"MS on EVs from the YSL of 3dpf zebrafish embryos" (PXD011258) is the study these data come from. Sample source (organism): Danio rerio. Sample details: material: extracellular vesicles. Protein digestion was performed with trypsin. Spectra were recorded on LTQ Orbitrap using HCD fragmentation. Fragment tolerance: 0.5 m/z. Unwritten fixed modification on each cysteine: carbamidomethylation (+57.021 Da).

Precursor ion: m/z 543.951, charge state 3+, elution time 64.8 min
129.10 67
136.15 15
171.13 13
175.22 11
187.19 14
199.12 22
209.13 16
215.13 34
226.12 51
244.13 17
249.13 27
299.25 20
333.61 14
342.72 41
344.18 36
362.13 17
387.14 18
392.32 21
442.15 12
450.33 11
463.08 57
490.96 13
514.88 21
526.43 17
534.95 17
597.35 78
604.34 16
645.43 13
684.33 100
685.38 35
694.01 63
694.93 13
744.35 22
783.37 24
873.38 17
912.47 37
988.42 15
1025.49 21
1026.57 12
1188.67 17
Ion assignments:
* 175.22 = y1 +R
* 450.33 = y3 +FQ
* 684.33 = y5 +PH
* 783.37 = y6 +V
* 392.32 = y6²⁺
* 912.47 = y7 +E
* 1025.49 = y8 +L
* 1188.67 = y9 +Y
* 645.43 = y10²⁺ +T
* 694.01 = y11²⁺ +P
* 463.08 = y11³⁺
* 244.13 = b2 +DK
* 171.13 = b3²⁺ +P
* 442.15 = b4 +T
* 226.12 = b2-H2O or y3²⁺
* 342.72 = y8³⁺ or y5²⁺
* 136.15 = imm Y
* 685.38 = y5+i
* 1026.57 = y8+i
Sequence: DKPTYLEVPHFQR
Confidence in the match: almost certain
Calculated mass: 1628.8311 Da | Backbone bonds with an ion: 9 of 12 | From protein: AMP deaminase (ampd1, Q6P3G5) | Organism: Danio rerio | Precursor neutral mass: 1628.831 Da | Specificity: one end was not made by the enzyme | Order taken from the database: D1-K2, P9-H10, F11-Q12